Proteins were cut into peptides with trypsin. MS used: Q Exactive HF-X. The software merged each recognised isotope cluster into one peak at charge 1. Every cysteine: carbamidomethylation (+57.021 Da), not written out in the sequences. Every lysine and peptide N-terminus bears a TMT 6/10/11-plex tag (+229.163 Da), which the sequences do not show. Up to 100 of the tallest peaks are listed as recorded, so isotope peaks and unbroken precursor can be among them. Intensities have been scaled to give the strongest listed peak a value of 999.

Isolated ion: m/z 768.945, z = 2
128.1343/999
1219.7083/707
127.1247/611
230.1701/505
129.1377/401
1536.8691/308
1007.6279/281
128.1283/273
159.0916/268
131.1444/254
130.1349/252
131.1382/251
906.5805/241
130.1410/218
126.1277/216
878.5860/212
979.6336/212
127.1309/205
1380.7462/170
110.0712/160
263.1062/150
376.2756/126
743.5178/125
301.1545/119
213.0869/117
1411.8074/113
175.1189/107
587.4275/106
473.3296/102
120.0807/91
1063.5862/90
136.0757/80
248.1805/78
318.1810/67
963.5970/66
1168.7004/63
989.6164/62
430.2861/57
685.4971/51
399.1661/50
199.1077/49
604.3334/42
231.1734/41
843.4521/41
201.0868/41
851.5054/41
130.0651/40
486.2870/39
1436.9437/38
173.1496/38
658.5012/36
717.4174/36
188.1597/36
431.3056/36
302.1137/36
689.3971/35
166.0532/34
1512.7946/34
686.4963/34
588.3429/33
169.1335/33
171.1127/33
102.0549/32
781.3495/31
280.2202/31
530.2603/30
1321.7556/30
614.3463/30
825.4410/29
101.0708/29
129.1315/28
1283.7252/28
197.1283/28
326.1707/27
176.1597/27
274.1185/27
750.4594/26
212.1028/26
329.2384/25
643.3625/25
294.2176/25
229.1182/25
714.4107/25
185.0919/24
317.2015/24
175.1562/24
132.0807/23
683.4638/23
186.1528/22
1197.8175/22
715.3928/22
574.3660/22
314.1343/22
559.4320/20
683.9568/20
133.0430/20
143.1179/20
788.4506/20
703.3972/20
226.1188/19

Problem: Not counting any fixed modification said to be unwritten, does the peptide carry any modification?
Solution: No, none.

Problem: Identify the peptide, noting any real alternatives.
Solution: KVGYTPDWI
Match confidence: near certain, 98%

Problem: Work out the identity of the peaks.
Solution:
126.13,reporter ion
127.12,reporter ion
127.13,reporter ion
128.13,reporter ion
128.13,reporter ion
129.13,reporter ion
129.14,reporter ion
130.13,reporter ion
130.14,reporter ion
131.14,reporter ion
131.14,reporter ion
136.08,immonium Y
159.09,immonium W
230.17,cleaved tag
231.17,cleaved tag M+1
314.13,internal-TPD
318.18,y2
399.17,internal-PDW
530.26,y4
559.43,a1
587.43,b1
658.50,a2
703.40,b8^2
743.52,b3
878.59,a4
906.58,b4
979.63,a5
989.62,b5-H2O
1007.63,b5
1219.71,b7

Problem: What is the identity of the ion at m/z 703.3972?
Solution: The ion b8^2 accounts for m/z 703.3972: the first 8 residues (KVGYTPDW), charge 2+.

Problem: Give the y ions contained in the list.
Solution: y2 and y4.

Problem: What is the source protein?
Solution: Clathrin heavy chain 2 (CLTCL1, P53675), residues 507 to 515 (not unique: other genes encoding it, 1).